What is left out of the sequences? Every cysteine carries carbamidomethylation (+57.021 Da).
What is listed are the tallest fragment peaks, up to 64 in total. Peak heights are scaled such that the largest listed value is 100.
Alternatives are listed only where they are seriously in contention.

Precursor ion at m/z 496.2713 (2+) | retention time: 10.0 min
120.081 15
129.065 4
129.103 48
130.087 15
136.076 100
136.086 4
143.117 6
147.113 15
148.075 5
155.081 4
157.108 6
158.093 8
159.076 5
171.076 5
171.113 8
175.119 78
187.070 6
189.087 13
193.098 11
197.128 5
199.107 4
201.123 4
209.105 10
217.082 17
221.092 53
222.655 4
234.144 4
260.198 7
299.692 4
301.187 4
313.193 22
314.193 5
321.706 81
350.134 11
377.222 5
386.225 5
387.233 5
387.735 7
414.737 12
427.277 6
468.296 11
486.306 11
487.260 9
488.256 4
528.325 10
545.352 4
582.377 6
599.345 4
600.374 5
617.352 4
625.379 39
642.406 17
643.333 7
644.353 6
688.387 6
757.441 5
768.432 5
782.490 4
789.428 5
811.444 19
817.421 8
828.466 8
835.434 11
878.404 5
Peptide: YGEPTLRR (near certain, 99%)
Modified residues: none; Chemical formula: C43H70N14O13; Calculated monoisotopic mass: 990.5247 Da; Precursor mass error: +3.4 ppm; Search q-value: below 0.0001
Ions assigned:
- imm Y, 136.076
- y1-H2O, 157.108
- y1-NH3, 158.093
- GE-CO internal, 159.076
- PT-CO internal, 171.113
- y1, 175.119
- GE internal, 187.070
- a2, 193.098
- PT internal, 199.107
- b2, 221.092
- y5-NH3++, 313.193
- y2-NH3, 314.193
- y5++, 321.706
- b3, 350.134
- y6-H2O++, 377.222
- y6++, 386.225
- y7++, 414.737
- y3-NH3, 427.277
- PTLR internal, 468.296
- p-H2O++, 487.260
- y4-NH3, 528.325
- y4, 545.352
- y5-NH3, 625.379
- y5, 642.406
- a7, 789.428
- y7-NH3, 811.444
- b7, 817.421
- y7, 828.466

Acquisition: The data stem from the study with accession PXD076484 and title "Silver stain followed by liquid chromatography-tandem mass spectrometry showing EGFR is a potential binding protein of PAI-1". Origin (species): Homo sapiens. Sample details: strain: Panc-1; material: pancreatic ductal adenocarcinoma cells; treatment: pull-down with bait Flag-PAI-1; extract: anti-Flag immunoprecipitate. The sample was digested using trypsin. The peptide ions were fragmented by HCD; the mass spectrometer was Q Exactive Plus.